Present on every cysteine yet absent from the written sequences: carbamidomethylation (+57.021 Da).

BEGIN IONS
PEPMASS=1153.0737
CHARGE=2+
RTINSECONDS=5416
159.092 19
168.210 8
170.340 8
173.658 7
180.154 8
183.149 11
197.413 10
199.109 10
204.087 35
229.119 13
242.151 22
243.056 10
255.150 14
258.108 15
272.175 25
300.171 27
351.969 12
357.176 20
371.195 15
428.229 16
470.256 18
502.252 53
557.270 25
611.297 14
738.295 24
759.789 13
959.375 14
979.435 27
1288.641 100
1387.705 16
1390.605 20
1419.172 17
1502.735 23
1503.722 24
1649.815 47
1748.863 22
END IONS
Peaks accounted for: 159.092 -> immonium W, 229.119 -> EV internal, 242.151 -> LQ internal, 258.108 -> QE internal, 272.175 -> a2, 300.171 -> b2, 357.176 -> QEV internal, 428.229 -> b3, 470.256 -> LQEV internal, 557.270 -> b4, 738.295 -> y6, 979.435 -> y8, 1288.641 -> y11, 1387.705 -> y12, 1502.735 -> y13, 1649.815 -> y14, 1748.863 -> y15
Proposed peptide: WLQEVFDVPLVIQMTDDEK [0.99]
Modified residues: none
Chemical formula: C105H161N23O33S
Theoretical neutral mass: 2304.1348 Da
Matched intensity: 60%
Bonds covered: 9 of 18
Stretches of unproven order: W1-L2, P9-V11, I12-Q13, M14-K19

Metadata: Cleaved with trypsin. Fragmentation method: HCD.